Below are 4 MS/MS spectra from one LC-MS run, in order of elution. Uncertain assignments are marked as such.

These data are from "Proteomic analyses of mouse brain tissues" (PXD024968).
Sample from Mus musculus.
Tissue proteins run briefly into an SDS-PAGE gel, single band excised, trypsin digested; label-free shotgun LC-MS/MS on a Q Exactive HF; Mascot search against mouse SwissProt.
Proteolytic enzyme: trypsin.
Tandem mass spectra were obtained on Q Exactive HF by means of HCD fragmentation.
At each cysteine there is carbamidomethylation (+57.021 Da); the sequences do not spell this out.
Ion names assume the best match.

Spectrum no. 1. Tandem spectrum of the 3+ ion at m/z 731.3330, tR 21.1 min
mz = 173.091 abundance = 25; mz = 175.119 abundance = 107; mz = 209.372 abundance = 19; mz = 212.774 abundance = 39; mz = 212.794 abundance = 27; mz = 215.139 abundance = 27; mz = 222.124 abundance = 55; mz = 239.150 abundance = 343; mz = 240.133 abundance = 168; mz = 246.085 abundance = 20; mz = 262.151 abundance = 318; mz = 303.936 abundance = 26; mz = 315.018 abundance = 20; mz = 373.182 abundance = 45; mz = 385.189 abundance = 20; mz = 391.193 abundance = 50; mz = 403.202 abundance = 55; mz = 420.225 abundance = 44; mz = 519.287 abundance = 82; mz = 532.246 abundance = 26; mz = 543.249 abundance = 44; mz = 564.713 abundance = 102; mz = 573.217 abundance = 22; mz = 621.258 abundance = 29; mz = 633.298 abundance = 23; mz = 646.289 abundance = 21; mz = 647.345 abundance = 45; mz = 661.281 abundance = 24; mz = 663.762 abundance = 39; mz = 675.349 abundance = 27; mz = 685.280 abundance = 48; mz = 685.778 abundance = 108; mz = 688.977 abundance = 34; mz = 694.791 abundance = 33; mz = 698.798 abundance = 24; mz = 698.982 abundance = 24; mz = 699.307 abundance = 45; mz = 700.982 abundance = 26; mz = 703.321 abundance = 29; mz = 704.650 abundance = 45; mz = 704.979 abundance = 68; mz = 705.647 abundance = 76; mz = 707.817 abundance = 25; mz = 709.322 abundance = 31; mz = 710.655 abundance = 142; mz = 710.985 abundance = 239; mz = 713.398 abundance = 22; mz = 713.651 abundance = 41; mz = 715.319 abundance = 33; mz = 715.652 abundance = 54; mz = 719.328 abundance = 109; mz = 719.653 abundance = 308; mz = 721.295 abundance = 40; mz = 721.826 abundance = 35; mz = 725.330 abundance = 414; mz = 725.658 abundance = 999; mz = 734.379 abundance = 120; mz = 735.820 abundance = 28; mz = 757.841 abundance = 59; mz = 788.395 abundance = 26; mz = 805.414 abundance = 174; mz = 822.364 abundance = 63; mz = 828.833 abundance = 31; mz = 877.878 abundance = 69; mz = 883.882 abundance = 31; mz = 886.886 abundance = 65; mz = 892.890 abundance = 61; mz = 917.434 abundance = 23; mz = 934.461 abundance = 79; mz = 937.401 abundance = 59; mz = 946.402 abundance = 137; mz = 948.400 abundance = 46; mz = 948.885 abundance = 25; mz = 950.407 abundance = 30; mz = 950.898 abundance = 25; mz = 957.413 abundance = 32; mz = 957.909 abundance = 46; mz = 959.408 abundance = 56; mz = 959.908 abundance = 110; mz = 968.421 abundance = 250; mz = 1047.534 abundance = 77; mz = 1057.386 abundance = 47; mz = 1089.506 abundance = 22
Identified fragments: 175.12 -> y1 +R, 262.15 -> y2 +S, 391.19 -> y3 +E, 519.29 -> y4 +K, 647.35 -> y5 +Q, 734.38 -> y6 +S, 805.41 -> y7 +A, 934.46 -> y8 +E, 1047.53 -> y9 +L, 757.84 -> y13^2+, 822.36 -> y14^2+ +E, 886.89 -> y15^2+ +E, 968.42 -> y16^2+ +Y, 420.23 -> b3 +QKY, 373.18 -> y3-18, 788.40 -> y7-17, 917.43 -> y8-17, 698.80 -> y12-17^2+, 877.88 -> y15-18^2+, 959.41 -> y16-18^2+, 959.91 -> y16-17^2+, 239.15 -> b2-18, 240.13 -> b2-17, 403.20 -> b3-17, 532.25 -> b4-17, 661.28 -> b5-17, 564.71 -> b9-17^2+, 621.26 -> b10-17^2+, 685.28 -> b11-18^2+, 685.78 -> b11-17^2+, 721.30 -> b12-17^2+, 828.83 -> b14-17^2+, 892.89 -> b15-17^2+, 957.41 -> b16-17^2+, 725.33 -> precursor-18^3+, 725.66 -> precursor-17^3+, 957.91 -> b16-17^2+ 13C
Peptide: QKYEETQAELEASQKESR with a potassium ion in place of a proton (+37.956 Da); the site is not settled 90%

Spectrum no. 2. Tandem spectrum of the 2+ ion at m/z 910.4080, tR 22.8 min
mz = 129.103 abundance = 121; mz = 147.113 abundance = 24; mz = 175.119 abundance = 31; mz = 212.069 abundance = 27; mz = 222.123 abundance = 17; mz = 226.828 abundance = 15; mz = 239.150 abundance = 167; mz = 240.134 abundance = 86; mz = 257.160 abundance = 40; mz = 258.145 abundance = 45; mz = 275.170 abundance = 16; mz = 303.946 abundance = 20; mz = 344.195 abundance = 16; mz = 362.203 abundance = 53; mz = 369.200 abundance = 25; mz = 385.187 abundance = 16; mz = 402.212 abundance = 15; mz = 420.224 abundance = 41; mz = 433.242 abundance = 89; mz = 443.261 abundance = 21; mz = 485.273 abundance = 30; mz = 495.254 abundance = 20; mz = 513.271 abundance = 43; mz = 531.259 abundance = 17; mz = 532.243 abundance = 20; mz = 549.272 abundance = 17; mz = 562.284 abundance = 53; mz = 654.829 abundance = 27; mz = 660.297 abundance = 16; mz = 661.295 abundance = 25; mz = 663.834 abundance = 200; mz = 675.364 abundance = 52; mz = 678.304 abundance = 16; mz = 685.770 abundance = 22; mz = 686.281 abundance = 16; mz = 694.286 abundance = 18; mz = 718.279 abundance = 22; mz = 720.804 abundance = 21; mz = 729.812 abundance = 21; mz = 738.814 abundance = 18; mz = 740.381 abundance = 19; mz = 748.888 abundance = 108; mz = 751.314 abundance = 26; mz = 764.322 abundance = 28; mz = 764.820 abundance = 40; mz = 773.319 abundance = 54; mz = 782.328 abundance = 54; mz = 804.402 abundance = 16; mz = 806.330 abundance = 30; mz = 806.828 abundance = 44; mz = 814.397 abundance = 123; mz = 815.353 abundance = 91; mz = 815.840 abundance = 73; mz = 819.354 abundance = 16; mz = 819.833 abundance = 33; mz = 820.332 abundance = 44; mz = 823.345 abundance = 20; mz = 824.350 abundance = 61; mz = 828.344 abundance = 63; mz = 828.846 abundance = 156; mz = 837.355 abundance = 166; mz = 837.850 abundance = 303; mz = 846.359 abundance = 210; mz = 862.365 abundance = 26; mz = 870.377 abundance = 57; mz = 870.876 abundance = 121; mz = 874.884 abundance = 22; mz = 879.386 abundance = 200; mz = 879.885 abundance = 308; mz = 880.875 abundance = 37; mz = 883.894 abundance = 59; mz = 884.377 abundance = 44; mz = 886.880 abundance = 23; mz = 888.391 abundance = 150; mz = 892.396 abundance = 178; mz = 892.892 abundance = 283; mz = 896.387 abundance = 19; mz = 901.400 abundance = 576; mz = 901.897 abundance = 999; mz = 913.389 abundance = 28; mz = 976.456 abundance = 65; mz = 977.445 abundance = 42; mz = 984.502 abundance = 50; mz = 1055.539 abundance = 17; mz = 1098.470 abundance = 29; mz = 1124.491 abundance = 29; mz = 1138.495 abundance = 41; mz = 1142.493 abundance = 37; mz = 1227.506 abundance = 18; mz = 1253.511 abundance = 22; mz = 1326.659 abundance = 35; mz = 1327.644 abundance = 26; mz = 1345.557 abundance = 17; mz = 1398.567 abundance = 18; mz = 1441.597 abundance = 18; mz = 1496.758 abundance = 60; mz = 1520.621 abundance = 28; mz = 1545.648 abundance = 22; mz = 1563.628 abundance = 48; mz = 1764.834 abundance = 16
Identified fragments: 147.11 -> y1 +K, 275.17 -> y2 +Q, 362.20 -> y3 +S, 433.24 -> y4 +A, 562.28 -> y5 +E, 675.36 -> y6 +L, 913.39 -> y8 +AE(+37.96), 1142.49 -> y10 +TQ, 1563.63 -> y13 +YEE, 782.33 -> y13^2+, 257.16 -> b2 +QK, 420.22 -> b3 +Y, 549.27 -> b4 +E, 678.30 -> b5 +E, 694.29 -> b11^2+, 729.81 -> b12^2+ +A, 1545.65 -> b13 +S, 773.32 -> b13^2+, 837.36 -> b14^2+ +Q, 129.10 -> y1-18, 258.15 -> y2-17, 344.20 -> y3-18, 824.35 -> y7-18, 896.39 -> y8-17, 1124.49 -> y10-18, 837.85 -> y14-17^2+, 239.15 -> b2-18, 240.13 -> b2-17, 402.21 -> b3-18, 531.26 -> b4-18, 532.24 -> b4-17, 660.30 -> b5-18, 661.30 -> b5-17, 685.77 -> b11-17^2+, 1441.60 -> b12-17, 720.80 -> b12-18^2+, 764.32 -> b13-18^2+, 764.82 -> b13-17^2+, 828.34 -> b14-18^2+, 828.85 -> b14-17^2+, 901.40 -> precursor-18^2+, 901.90 -> precursor-17^2+
Peptide: QKYEETQAELEASQK plus a potassium ion in place of a proton (+37.956 Da), site not determined 90%

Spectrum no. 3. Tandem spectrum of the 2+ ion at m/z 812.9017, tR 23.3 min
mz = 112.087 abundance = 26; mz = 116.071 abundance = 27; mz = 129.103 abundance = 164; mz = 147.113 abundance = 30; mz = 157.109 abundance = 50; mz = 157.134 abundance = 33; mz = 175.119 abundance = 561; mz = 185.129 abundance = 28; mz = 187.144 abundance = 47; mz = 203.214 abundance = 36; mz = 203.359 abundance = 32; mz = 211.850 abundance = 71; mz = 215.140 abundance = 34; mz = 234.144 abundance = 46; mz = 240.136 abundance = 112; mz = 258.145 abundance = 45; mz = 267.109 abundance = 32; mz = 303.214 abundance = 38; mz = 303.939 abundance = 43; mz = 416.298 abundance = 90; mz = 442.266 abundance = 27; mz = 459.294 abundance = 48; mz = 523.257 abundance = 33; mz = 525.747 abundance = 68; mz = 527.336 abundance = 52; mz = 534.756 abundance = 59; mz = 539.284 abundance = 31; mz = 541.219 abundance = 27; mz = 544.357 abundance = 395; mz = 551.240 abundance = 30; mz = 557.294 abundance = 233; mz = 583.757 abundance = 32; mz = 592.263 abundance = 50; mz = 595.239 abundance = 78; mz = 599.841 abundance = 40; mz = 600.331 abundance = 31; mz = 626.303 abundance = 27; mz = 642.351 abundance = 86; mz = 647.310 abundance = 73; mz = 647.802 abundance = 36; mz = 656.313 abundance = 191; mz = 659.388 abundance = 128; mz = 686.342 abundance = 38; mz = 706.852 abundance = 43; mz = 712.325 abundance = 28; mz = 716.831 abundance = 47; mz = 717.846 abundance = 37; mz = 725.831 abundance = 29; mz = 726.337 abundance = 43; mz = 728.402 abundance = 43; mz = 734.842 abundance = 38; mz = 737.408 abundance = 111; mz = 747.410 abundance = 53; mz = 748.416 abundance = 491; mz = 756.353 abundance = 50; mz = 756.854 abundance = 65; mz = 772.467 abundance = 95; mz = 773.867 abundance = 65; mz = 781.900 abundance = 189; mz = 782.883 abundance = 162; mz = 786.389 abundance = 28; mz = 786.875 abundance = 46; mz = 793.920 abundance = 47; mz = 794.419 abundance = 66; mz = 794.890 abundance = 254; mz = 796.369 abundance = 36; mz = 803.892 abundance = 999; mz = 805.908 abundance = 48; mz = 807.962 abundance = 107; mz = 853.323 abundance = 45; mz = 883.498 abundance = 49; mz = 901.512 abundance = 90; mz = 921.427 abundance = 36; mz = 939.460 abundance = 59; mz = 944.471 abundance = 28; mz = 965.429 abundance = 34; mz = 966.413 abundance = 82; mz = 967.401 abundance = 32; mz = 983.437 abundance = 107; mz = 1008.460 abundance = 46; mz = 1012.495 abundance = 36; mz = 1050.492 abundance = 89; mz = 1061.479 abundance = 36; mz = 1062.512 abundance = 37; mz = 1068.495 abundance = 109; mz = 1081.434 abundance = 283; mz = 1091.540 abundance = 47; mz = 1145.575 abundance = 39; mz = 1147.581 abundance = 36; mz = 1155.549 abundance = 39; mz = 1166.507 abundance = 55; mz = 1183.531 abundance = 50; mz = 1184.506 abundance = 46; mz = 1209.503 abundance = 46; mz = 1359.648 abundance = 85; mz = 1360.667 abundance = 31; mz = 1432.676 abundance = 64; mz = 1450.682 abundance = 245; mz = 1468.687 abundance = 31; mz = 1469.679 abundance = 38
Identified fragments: 175.12 -> y1 +R, 303.21 -> y2 +K, 416.30 -> y3 +L, 544.36 -> y4 +Q, 659.39 -> y5 +D, 772.47 -> y6 +I, 939.46 -> y7 +E(+37.96), 1068.50 -> y8 +E, 534.76 -> y8^2+, 1183.53 -> y9 +D, 592.26 -> y9^2+, 656.31 -> y10^2+ +K, 756.35 -> y12^2+ +AE, 185.13 -> b2 +IA, 442.27 -> b4 +EK, 557.29 -> b5 +D, 686.34 -> b6 +E, 853.32 -> b7 +E(+37.96), 966.41 -> b8 +I, 1081.43 -> b9 +D, 541.22 -> b9^2+, 1209.50 -> b10 +Q, 1450.68 -> b12 +LK, 725.83 -> b12^2+, 157.11 -> y1-18, 527.34 -> y4-17, 642.35 -> y5-17, 1050.49 -> y8-18, 525.75 -> y8-18^2+, 1166.51 -> y9-17, 583.76 -> y9-17^2+, 647.31 -> y10-18^2+, 647.80 -> y10-17^2+, 712.33 -> y11-17^2+, 539.28 -> b5-18, 1432.68 -> b12-18, 716.83 -> b12-18^2+, 157.13 -> a2, 803.89 -> precursor-18^2+, 240.14 -> internal EK-18, 258.15 -> internal EK, 112.09 -> immonium R-17, 726.34 -> b12^2+ 13C, 756.85 -> y12^2+ 13C
Peptide: IAEKDEEIDQLKR and a potassium ion in place of a proton (+37.956 Da), position not fixed by the fragments 90%

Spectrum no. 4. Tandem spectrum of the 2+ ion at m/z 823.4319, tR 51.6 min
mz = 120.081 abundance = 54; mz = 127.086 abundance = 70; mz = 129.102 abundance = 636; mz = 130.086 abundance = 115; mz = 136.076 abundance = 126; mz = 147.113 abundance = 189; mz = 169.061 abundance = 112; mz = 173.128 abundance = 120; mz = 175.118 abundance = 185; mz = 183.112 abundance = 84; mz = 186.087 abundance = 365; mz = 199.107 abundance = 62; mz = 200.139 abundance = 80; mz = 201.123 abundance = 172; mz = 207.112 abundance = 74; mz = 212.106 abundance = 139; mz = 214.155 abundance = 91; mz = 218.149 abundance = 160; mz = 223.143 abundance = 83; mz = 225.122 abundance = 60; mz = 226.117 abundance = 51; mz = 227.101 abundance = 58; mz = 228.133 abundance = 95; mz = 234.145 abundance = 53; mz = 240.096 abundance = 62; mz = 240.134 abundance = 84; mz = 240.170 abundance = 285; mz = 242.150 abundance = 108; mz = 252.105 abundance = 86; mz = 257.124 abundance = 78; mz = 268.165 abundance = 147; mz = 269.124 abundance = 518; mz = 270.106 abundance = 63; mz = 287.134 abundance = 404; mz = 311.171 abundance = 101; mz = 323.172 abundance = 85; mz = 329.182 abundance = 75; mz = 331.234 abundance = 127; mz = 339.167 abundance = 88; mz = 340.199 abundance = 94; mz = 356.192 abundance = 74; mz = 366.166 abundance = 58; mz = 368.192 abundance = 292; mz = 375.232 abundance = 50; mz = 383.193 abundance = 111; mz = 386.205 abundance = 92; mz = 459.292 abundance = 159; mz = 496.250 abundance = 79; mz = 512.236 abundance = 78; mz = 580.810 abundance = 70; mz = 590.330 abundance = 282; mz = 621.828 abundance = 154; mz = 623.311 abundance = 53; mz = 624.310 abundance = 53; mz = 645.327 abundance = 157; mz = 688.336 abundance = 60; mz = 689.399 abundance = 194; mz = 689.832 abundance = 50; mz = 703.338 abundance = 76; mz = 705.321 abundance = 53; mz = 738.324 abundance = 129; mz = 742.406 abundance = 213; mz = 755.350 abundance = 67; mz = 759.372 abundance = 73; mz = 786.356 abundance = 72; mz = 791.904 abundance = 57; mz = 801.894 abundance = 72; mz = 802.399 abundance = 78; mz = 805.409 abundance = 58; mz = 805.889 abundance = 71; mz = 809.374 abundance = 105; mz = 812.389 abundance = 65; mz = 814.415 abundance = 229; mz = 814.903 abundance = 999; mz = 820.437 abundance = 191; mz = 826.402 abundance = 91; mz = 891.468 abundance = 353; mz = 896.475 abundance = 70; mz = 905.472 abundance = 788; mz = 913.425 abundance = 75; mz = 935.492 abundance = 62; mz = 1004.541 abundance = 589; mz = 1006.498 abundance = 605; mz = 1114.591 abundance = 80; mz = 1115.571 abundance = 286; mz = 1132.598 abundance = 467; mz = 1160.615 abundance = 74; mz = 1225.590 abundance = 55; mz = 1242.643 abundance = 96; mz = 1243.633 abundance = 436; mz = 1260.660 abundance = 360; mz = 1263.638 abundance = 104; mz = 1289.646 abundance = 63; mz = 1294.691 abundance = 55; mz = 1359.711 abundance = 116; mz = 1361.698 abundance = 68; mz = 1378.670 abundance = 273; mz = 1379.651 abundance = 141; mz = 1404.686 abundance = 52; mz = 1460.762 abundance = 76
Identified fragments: 147.11 -> y1 +K, 218.15 -> y2 +A, 331.23 -> y3 +L, 459.29 -> y5 +GA, 742.41 -> y8 +N(-17.03)SV, 905.47 -> y9 +Y, 1004.54 -> y10 +V, 1132.60 -> y11 +Q, 1260.66 -> y12 +Q, 1359.71 -> y13 +V, 1460.76 -> y14 +T, 186.09 -> b2 +GQ, 287.13 -> b3 +T, 386.21 -> b4 +V, 129.10 -> y1-18, 130.09 -> y1-17, 200.14 -> y2-18, 201.12 -> y2-17, 1114.59 -> y11-18, 1115.57 -> y11-17, 1242.64 -> y12-18, 1243.63 -> y12-17, 621.83 -> y12-18^2+, 169.06 -> b2-17, 269.12 -> b3-18, 270.11 -> b3-17, 368.19 -> b4-18, 496.25 -> b5-18, 624.31 -> b6-18, 228.13 -> internal VQ, 242.15 -> internal GAL, 257.12 -> internal QQ, 311.17 -> internal QTV-18, 329.18 -> internal QTV, 356.19 -> internal VQQ, 136.08 -> immonium Y
Peptide: GQTVQQVYN(-17.03)SVGALAK 70%